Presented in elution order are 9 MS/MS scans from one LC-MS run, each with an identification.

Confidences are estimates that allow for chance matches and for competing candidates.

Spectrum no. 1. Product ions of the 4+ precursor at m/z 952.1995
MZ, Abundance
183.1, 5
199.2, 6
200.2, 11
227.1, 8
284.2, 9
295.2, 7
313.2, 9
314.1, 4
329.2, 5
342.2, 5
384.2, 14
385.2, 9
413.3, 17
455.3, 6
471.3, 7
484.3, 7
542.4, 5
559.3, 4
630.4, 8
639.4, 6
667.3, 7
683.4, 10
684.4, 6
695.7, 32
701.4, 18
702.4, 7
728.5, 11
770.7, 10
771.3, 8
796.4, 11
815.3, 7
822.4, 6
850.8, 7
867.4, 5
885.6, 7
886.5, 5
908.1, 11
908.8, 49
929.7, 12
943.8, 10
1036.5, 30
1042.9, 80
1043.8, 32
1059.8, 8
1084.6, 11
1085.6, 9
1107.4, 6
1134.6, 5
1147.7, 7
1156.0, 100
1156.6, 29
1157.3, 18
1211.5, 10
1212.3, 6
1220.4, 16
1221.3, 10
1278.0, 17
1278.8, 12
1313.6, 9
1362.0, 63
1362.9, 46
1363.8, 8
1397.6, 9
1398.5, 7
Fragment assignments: 183.1 -> b2-NH3 | 200.2 -> b2 | 329.2 -> b3 | 413.3 -> b4-NH3 | 471.3 -> y4 | 542.4 -> b5-NH3 | 559.3 -> b5 | 630.4 -> b6 | 683.4 -> b7-H2O | 695.7 -> y19³⁺ | 701.4 -> b7 | 702.4 -> b7 iso1 | 728.5 -> y6 | 815.3 -> y14²⁺ | 850.8 -> y15²⁺ | 867.4 -> b9-H2O | 885.6 -> b9 | 929.7 -> y17²⁺ | 1042.9 -> y19²⁺ | 1059.8 -> y30³⁺ | 1084.6 -> b11 | 1107.4 -> y20²⁺ | 1156.0 -> y21²⁺ | 1211.5 -> y22-H2O²⁺ or y22-NH3²⁺ | 1220.4 -> y22²⁺ | 1278.0 -> y23²⁺ | 1313.6 -> y24²⁺ | 1362.0 -> y25²⁺ | 1397.6 -> y26²⁺
Candidate: AQETEAAPSQAPADEPEPESAAAQSQENQDTRPKVK
Posterior probability: 99%
Calculated monoisotopic mass: 3804.7674 Da
Share of listed intensity explained: 54%
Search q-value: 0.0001

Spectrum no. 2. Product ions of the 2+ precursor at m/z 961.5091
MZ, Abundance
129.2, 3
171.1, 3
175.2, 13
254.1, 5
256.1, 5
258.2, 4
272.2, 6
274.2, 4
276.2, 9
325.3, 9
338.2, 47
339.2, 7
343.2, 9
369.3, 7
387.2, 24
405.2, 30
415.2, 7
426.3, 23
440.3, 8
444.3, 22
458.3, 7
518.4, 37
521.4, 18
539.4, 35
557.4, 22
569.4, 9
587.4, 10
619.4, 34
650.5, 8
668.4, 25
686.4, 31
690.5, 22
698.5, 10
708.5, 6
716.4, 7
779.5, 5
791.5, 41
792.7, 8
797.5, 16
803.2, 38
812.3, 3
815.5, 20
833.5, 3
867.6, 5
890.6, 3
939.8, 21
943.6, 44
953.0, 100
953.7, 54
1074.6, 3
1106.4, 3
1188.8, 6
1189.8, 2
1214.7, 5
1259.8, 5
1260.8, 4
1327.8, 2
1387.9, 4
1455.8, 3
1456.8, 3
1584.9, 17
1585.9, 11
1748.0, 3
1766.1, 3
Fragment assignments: 171.1 -> b2-H2O | 175.2 -> y1 | 338.2 -> y2 | 387.2 -> b4-H2O | 405.2 -> b4 | 518.4 -> b5 | 690.5 -> y5-H2O | 708.5 -> y5 | 803.2 -> y13²⁺ | 867.6 -> y14²⁺ | 953.0 -> parent-H2O²⁺ | 1074.6 -> y8-NH3 | 1188.8 -> y9-NH3 | 1189.8 -> y9-NH3 iso1 | 1214.7 -> b11 | 1259.8 -> y10-NH3 | 1260.8 -> y10-NH3 iso1 | 1327.8 -> b12 | 1387.9 -> y11-NH3 | 1455.8 -> b13 | 1456.8 -> b13 iso1 | 1584.9 -> b14 | 1585.9 -> b14 iso1 | 1748.0 -> b15
Candidate: STESLQANVQRLKEYR
Posterior probability: 99%
Calculated monoisotopic mass: 1921.0017 Da
Share of listed intensity explained: 41%
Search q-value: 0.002

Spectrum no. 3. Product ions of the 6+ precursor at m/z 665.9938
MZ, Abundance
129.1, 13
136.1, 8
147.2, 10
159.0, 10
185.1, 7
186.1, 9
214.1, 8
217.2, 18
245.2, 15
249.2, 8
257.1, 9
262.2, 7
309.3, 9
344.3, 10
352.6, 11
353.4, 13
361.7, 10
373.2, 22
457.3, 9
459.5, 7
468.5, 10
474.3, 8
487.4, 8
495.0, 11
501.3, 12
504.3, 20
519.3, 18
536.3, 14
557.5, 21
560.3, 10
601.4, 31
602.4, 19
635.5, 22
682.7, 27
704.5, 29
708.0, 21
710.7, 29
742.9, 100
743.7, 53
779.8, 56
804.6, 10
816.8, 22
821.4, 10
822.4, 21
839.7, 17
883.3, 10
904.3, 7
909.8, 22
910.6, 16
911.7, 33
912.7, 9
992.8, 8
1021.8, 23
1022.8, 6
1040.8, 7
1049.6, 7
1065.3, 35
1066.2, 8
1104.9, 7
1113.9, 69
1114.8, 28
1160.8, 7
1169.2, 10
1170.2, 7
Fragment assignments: 129.1 -> y1-H2O | 136.1 -> imm(Y) | 147.2 -> y1 | 249.2 -> b2-NH3 | 361.7 -> b7²⁺ | 468.5 -> b9²⁺ | 487.4 -> y4-NH3 | 504.3 -> y4 | 519.3 -> b5-NH3 | 536.3 -> b5 | 601.4 -> y5 | 635.5 -> b6 | 704.5 -> b7-H2O | 710.7 -> y19³⁺ | 804.6 -> b8-NH3 | 821.4 -> b8 | 839.7 -> y14²⁺ | 883.3 -> y15²⁺ or b17²⁺ | 909.8 -> y24³⁺ | 911.7 -> y16²⁺ | 1021.8 -> y18²⁺ | 1065.3 -> y19²⁺ | 1113.9 -> y20²⁺
Candidate: QHGVNVSVNASATPFQQPSGYGSHGYNTGRKYPPPYK
Posterior probability: 90%
Calculated monoisotopic mass: 3989.9197 Da
Share of listed intensity explained: 41%
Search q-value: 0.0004

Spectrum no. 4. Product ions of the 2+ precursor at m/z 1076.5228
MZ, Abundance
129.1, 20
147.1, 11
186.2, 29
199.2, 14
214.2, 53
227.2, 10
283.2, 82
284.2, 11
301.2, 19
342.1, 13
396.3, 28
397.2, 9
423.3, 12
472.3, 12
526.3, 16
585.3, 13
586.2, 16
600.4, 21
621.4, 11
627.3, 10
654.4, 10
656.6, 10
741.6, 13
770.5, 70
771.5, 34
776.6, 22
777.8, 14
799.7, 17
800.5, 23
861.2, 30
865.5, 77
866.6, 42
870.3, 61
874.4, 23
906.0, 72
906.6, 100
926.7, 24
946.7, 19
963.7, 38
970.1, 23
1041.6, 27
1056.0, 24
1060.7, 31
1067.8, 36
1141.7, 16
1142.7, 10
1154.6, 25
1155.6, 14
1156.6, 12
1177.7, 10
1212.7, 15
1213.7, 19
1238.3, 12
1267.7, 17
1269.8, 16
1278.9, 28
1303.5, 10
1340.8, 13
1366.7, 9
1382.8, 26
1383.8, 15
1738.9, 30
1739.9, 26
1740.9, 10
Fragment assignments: 129.1 -> y1-H2O | 147.1 -> y1 | 186.2 -> a2 | 214.2 -> b2 | 283.2 -> b3-H2O | 301.2 -> b3 | 396.3 -> b4-H2O | 865.5 -> y7 | 866.6 -> y7 iso1 | 870.3 -> y16²⁺ | 926.7 -> y17²⁺ | 970.1 -> y18²⁺ | 1067.8 -> parent-H2O²⁺ | 1154.6 -> y10 | 1267.7 -> y11 | 1366.7 -> b14-H2O | 1738.9 -> y16 | 1739.9 -> y16 iso1
Candidate: NVSIPSSEALSSDPSYNKEK
Posterior probability: 90%
Calculated monoisotopic mass: 2151.0332 Da
Share of listed intensity explained: 39%
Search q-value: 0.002

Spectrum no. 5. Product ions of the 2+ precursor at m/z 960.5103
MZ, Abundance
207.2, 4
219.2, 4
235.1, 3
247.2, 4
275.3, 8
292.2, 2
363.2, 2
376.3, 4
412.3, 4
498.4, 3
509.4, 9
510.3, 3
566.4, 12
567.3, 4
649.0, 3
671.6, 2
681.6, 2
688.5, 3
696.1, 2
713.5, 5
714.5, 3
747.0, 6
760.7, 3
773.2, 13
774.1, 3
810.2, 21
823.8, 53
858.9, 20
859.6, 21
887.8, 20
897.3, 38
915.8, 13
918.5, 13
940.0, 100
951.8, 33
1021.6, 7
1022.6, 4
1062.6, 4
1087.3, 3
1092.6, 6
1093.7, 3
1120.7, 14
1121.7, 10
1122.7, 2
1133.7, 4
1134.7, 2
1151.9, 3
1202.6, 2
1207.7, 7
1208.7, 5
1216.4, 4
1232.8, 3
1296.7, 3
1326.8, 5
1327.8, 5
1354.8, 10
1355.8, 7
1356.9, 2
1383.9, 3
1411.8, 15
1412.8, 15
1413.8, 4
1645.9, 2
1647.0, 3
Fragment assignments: 219.2 -> a2 | 247.2 -> b2 | 275.3 -> y3 | 376.3 -> b3 | 412.3 -> y4 | 509.4 -> y5 | 510.3 -> y5 iso1 | 566.4 -> y6 | 688.5 -> b6 | 713.5 -> y7 | 714.5 -> y7 iso1 | 773.2 -> y15²⁺ | 823.8 -> b15²⁺ | 858.9 -> b16²⁺ | 887.8 -> b17²⁺ | 951.8 -> parent-H2O²⁺ | 1021.6 -> b9 | 1022.6 -> b9 iso1 | 1062.6 -> y10 | 1092.6 -> a10 | 1120.7 -> b10 | 1121.7 -> b10 iso1 | 1133.7 -> y11 | 1134.7 -> y11 iso1 | 1207.7 -> b11 | 1208.7 -> b11 iso1 | 1232.8 -> y12 | 1326.8 -> a12 | 1354.8 -> b12 | 1355.8 -> b12 iso1 | 1383.9 -> a13 | 1411.8 -> b13 | 1412.8 -> b13 iso1 | 1645.9 -> b15
Candidate: FVEVGRVAYVSFGPHAGK
Posterior probability: 99%
Calculated monoisotopic mass: 1919.0054 Da
Share of listed intensity explained: 53%
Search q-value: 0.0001

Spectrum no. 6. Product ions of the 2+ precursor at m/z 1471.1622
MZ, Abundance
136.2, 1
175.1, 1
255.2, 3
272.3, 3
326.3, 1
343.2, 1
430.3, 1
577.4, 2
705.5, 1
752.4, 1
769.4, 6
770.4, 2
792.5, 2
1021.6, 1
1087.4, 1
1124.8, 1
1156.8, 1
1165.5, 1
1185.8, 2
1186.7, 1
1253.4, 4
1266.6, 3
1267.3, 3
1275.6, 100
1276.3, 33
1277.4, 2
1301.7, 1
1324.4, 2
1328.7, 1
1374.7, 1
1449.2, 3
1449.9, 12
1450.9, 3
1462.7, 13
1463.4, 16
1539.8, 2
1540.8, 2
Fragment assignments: 136.2 -> imm(Y) | 175.1 -> y1 | 255.2 -> y2-NH3 | 272.3 -> y2 | 343.2 -> y3 | 430.3 -> y4 | 577.4 -> y5 | 705.5 -> y6 | 769.4 -> b7 | 792.5 -> y7 | 1021.6 -> y9 | 1275.6 -> y23²⁺ | 1301.7 -> b12 | 1328.7 -> y12
Candidate: GGYDGYRPSFSNTPNSGYTQSQFSAPR
Posterior probability: 99%
Calculated monoisotopic mass: 2940.3063 Da
Share of listed intensity explained: 53%
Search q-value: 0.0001

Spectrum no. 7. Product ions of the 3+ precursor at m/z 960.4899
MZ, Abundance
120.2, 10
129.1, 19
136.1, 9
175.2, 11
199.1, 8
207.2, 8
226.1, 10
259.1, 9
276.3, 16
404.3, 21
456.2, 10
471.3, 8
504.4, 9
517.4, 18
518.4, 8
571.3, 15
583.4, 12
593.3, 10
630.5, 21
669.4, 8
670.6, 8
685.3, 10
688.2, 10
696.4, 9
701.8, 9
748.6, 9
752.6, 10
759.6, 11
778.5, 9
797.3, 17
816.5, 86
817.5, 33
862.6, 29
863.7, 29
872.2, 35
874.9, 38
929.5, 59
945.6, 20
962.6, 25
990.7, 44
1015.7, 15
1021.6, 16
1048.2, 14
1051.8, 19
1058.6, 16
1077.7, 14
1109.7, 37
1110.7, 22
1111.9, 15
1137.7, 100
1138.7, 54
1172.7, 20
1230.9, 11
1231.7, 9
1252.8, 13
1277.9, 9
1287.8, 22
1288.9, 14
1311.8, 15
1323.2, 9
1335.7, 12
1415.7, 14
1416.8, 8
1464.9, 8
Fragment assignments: 120.2 -> imm(F) | 136.1 -> imm(Y) | 175.2 -> y1 | 207.2 -> a2 | 276.3 -> y2 | 404.3 -> y3 | 517.4 -> y4 | 518.4 -> y4 iso1 | 593.3 -> b5 | 630.5 -> y5 | 759.6 -> y6 | 797.3 -> b15²⁺ | 816.5 -> y7 | 817.5 -> y7 iso1 | 862.6 -> b8 | 872.2 -> y15²⁺ | 929.5 -> y8 | 945.6 -> y16²⁺ | 962.6 -> a10 | 990.7 -> b10 | 1058.6 -> y9 | 1109.7 -> a11 | 1137.7 -> b11 | 1138.7 -> b11 iso1 | 1172.7 -> y10 | 1287.8 -> y11 | 1288.9 -> y11 iso1 | 1323.2 -> y24²⁺ | 1335.7 -> b13 | 1415.7 -> y12 | 1416.8 -> y12 iso1 | 1464.9 -> b14
Candidate: AYTTRVGIGAFPTEQDNEIGELLQTR
Posterior probability: 99%
Calculated monoisotopic mass: 2878.4461 Da
Share of listed intensity explained: 66%
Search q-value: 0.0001

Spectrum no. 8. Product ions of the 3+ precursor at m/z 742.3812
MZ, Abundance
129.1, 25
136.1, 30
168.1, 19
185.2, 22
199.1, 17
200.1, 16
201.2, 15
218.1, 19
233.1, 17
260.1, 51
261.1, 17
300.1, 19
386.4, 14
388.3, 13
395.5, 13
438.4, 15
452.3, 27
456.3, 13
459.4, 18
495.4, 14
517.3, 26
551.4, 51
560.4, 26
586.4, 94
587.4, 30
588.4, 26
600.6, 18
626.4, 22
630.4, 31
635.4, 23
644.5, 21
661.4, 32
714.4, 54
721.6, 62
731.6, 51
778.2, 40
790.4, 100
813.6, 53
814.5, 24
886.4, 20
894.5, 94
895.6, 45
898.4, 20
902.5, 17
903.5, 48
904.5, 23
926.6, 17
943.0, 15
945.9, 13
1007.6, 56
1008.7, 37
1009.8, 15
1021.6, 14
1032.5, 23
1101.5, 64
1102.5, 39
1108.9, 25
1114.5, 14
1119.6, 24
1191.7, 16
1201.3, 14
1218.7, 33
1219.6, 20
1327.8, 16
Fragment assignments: 129.1 -> a1 or y1-H2O | 136.1 -> imm(Y) | 218.1 -> y2 | 300.1 -> y3-NH3 | 388.3 -> y4 | 452.3 -> b8²⁺ | 459.4 -> b4 | 517.3 -> y5 | 551.4 -> b10-H2O²⁺ | 560.4 -> b10²⁺ | 630.4 -> y6 | 731.6 -> y7 | 790.4 -> b7 | 886.4 -> b8-NH3 | 894.5 -> y8 | 895.6 -> y8 iso1 | 903.5 -> b8 | 904.5 -> b8 iso1 | 1007.6 -> y9 | 1008.7 -> y9 iso1 | 1032.5 -> b9 | 1101.5 -> b10-H2O | 1102.5 -> b10-H2O iso1 | 1119.6 -> b10 | 1218.7 -> b11 | 1219.6 -> b11 iso1
Candidate: RQSSESDIESVIYTIEAVAK
Posterior probability: 99%
Calculated monoisotopic mass: 2224.1223 Da
Share of listed intensity explained: 51%
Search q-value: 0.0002

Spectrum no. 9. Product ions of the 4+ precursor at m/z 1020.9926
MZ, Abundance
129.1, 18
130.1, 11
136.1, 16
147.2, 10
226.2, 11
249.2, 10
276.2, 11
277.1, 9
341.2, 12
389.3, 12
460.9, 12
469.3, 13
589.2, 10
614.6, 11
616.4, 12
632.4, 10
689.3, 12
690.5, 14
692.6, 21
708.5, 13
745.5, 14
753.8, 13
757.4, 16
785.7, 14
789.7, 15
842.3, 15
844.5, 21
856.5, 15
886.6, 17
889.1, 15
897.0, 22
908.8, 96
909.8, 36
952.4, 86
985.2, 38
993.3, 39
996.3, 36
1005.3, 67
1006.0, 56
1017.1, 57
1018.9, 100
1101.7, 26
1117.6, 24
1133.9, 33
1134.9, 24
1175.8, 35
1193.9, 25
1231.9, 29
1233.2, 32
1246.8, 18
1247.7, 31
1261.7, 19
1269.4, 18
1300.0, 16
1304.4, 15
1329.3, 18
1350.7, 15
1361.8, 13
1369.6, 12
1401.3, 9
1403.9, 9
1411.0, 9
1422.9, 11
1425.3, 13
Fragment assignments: 136.1 -> imm(Y) | 147.2 -> y1 | 249.2 -> a2 | 276.2 -> y2 | 389.3 -> y3 | 690.5 -> y6 | 692.6 -> y12²⁺ | 745.5 -> b6 | 908.8 -> y16²⁺ or b7 | 1101.7 -> b9-NH3 | 1133.9 -> b19²⁺ | 1175.8 -> y10 | 1193.9 -> y31³⁺ | 1231.9 -> b32³⁺ | 1246.8 -> y11 | 1247.7 -> b10 | 1269.4 -> y33³⁺ or b33³⁺
Candidate: M(+15.99)EPENKYLPELM(+15.99)AEKDSLDPSFTHAMQLLTAEIEK
Posterior probability: 85%
Could also be: none of these (prob. 15%)
Calculated monoisotopic mass: 4079.9418 Da
Share of listed intensity explained: 28%
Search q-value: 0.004

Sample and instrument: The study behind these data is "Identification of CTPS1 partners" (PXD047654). Sampled organism(s): Homo sapiens. The study asks which proteins associate with the CTP synthetase CTPS1. GFP-tagged CTPS1 or GFP alone was stably expressed in CTPS1-knockout HEK293T cells and pulled down with anti-GFP beads for interactor identification by LC-MS/MS, with four independent samples per bait. Recorded for this sample: strain: HEK293T; material: cells; extract: GFP-Trap immunoprecipitate, on-bead tryptic digest. The protease used was trypsin. The instrument was Orbitrap Fusion, and the fragmentation method was HCD. Fragment masses are of low resolution, good to about 0.5 m/z.